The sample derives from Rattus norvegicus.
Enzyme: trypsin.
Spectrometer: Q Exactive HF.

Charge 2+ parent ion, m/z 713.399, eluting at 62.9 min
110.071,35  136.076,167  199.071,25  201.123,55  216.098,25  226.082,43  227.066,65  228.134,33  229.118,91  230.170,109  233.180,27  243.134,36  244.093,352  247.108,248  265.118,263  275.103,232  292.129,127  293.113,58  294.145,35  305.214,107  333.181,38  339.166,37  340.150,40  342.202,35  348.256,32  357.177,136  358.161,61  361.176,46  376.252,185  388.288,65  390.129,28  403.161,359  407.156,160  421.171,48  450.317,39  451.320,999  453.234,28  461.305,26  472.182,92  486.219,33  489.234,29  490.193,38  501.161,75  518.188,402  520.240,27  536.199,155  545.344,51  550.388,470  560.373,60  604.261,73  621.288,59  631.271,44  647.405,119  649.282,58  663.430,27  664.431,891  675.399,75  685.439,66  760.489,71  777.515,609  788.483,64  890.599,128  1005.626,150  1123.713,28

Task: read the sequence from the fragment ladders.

Precursor m/z = 713.399, charge = 2+, neutral mass = 1424.783 Da.

y ladder, read from the C-terminal end, beginning with water plus a proton (19.018):
y1 451.320: +432.302 = K(+304.21)
y2 550.388: +99.068 = V
y3 664.431: +114.043 = N
y4 777.515: +113.084 = L/I
y5 890.599: +113.084 = L/I
y6 1005.626: +115.027 = D
From the end of the y ladder to the whole peptide (MH+): 420.16 = an unassigned stretch

Starting from a proton (1.007), the b series reads from the N-terminus:
b2 293.113: +292.106 = a mass that would fit E + Y
b3 421.171: +128.058 = Q
b4 536.199: +115.028 = D
b5 649.282: +113.083 = L/I

Sequence with mass gaps: [292.106 Da]QDLLNVK[+304.2071]. L = Leu or Ile.

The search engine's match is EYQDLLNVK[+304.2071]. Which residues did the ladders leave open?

EY accounts for the 292.106 gap (calc. 292.106).
Peptide mass: 1424.784 Da (calculated).

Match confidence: 99%
Fragment annotation: {"y1": 451.32, "y2": 550.39, "y3": 664.43, "y4": 777.52, "y5": 890.60, "y6": 1005.63, "b2": 293.11, "b3": 421.17, "b4": 536.20, "b5": 649.28, "y3-NH3": 647.41, "y4-NH3": 760.49, "b2-H2O": 275.10, "b3-H2O": 403.16, "b4-H2O": 518.19, "b5-H2O": 631.27, "a2": 265.12, "a5": 621.29, "internal DL-CO": 201.12, "internal QD-CO": 216.10, "internal LN": 228.13, "internal DL": 229.12, "internal QD": 244.09, "internal YQ": 292.13, "internal DLL": 342.20, "internal QDL": 357.18, "internal YQD": 407.16, "internal YQDL": 520.24, "immonium Y": 136.08, "whole tag": 305.21}